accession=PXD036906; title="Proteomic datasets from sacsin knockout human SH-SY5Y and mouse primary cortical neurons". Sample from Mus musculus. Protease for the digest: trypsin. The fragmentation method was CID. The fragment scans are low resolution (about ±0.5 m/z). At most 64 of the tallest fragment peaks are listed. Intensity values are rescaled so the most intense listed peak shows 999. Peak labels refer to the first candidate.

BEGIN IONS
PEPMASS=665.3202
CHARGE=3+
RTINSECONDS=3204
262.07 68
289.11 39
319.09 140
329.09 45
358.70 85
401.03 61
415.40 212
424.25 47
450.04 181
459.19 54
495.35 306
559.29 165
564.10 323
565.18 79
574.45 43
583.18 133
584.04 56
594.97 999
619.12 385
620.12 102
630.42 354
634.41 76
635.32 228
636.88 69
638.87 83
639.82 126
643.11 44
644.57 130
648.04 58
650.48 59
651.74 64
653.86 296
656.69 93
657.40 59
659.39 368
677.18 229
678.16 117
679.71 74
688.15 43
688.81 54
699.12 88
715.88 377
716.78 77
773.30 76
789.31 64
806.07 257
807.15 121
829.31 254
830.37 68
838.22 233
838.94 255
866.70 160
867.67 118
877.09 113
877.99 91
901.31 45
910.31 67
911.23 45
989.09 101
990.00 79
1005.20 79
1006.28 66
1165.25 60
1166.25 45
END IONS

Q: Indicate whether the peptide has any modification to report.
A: Modified: yes (a TMT 6/10/11-plex tag on the N-terminus, carbamidomethylation on C4 and carbamidomethylation on C7).

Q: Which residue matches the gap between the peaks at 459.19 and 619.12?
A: The distance between the peaks is 159.93, which fits the residue mass of cysteine (C) with carbamidomethylation, 160.03.

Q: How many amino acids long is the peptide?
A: Residue count: 16.

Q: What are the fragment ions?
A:
- 262.07: y2
- 319.09: y3
- 358.70: b5^2+
- 450.04: y4
- 459.19: b3
- 495.35: b7^2+
- 559.29: b8^2+
- 564.10: y5
- 565.18: y5 13C
- 583.18: y10^2+
- 594.97: b9^2+
- 619.12: b4
- 620.12: b4 13C
- 639.82: y11^2+
- 677.18: y6
- 678.16: y6 13C
- 715.88: b11^2+
- 789.31: y7-17
- 829.31: b6
- 830.37: b6 13C
- 838.22: b13^2+ or y15-18^2+
- 866.70: b14^2+
- 901.31: b15-18^2+
- 910.31: b15^2+
- 1005.20: y9
- 1165.25: y10
- 1166.25: y10 13C

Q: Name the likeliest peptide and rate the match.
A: [+229.1629]-ASAC[+57.0215]PLC[+57.0215]QAELNMGSR (confident, 99%)

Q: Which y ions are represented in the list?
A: y2, y3, y4, y5, y6, y9, y10 and y11.

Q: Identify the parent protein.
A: Protein bassoon (Bsn, O88737), residues 461 to 476.

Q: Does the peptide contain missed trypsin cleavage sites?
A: None were missed.